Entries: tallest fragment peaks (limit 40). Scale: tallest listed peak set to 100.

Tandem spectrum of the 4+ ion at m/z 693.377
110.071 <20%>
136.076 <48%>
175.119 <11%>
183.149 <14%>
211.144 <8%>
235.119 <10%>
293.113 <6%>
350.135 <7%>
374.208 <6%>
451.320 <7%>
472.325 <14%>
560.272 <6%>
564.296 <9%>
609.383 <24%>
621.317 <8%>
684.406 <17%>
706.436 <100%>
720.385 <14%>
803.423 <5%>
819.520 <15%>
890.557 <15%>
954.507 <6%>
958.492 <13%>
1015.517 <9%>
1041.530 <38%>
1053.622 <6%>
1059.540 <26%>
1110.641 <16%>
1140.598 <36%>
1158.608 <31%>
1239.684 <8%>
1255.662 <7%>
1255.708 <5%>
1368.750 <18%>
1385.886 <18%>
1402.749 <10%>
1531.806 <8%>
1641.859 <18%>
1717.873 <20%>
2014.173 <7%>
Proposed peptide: [TMTpro]-SGDGVTHTVPIYEGYALPHAILR
P(correct): 99%
Modifications: a TMTpro tag on the N-terminus
Chemical formula: C120[13C]7H197N31[15N]2O36
Monoisotopic mass: 2769.4775 Da
Intensity explained: 87%
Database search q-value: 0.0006
Measured neutral mass: 2769.479 Da
Specificity: one end was not made by the enzyme
Annotated peaks:
110.071,H immonium
136.076,Y immonium
175.119,y1
183.149,PI-CO internal
211.144,PI internal
235.119,PH internal
293.113,YE internal
350.135,YEG internal
374.208,PIY internal
472.325,y4
560.272,PIYEG internal
564.296,b3
609.383,y5
621.317,b4
706.436,y6
720.385,b5
803.423,b6-H2O
819.520,y7
890.557,y8
958.492,b7
1041.530,b8-H2O
1053.622,y9
1059.540,b8
1110.641,y10
1140.598,b9-H2O
1158.608,b9
1239.684,y11
1255.662,b10
1368.750,b11
1402.749,y12
1531.806,b12
1717.873,b14

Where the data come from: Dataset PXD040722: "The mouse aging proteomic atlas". Sample organism: Mus musculus. Digested with trypsin. Instrument = Orbitrap Fusion Lumos.